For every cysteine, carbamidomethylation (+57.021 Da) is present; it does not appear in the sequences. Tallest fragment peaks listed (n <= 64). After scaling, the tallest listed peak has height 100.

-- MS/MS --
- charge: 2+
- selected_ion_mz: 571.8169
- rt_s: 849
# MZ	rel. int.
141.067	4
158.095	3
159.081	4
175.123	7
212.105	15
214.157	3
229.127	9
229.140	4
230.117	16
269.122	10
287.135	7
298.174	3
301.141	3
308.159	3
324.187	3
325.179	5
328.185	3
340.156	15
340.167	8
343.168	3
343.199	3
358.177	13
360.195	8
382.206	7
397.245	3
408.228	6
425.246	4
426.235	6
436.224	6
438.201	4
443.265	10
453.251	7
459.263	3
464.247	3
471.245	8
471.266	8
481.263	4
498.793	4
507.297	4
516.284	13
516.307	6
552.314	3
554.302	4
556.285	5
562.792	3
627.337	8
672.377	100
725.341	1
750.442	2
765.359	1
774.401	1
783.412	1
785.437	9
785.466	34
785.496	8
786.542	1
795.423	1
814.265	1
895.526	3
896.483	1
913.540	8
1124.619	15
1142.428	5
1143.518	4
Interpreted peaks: 672.377 [y7], 785.466 [y8], 230.117 [b3], 212.105 [b3-H2O], 358.177 [b4], 516.284 [y5], 269.122 [int GTQ-H2O], 229.127 [y2-NH3], 340.167 [b4-H2O], 627.337 [b7], 360.195 [y3], 471.245 [b5], 453.251 [b5-H2O], 287.135 [int GTQ], 556.285 [y6-NH3], 498.793 [y10-H2O 2+], 158.095 [y1-NH3], 552.314 [b6-H2O], 328.185 [y7-NH3 2+], 343.168 [y3-NH3], 459.263 [y4], 896.483 [y9-NH3]
Rank 1: AGTQIVGGVNAR (almost certain, 99%)
Mods: none | Elemental formula: C47H83N17O16 | Error: -1.0 ppm | Bonds covered: 6 of 11 | Measured neutral mass: 1141.619 Da | Order taken from the database: A1-T3, V6-G7, N10-R12

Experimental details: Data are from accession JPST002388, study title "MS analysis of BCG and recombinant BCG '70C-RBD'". The study checks expression of a recombinant fusion protein (MPB70 C-terminal region with the SARS-CoV-2 spike receptor-binding domain) in Mycobacterium bovis BCG. Culture filtrate and cell lysate of parental BCG and recombinant BCG 70C-RBD were separated by SDS-PAGE, and bands near 40 and 60 kDa were analysed by LC-MS/MS. Recorded for this sample: organism: Mycobacterium bovis BCG; medium: Sauton medium; extract: SDS-PAGE gel band, in-gel trypsin digest. Digestion protease: trypsin. Run on TripleTOF 5600.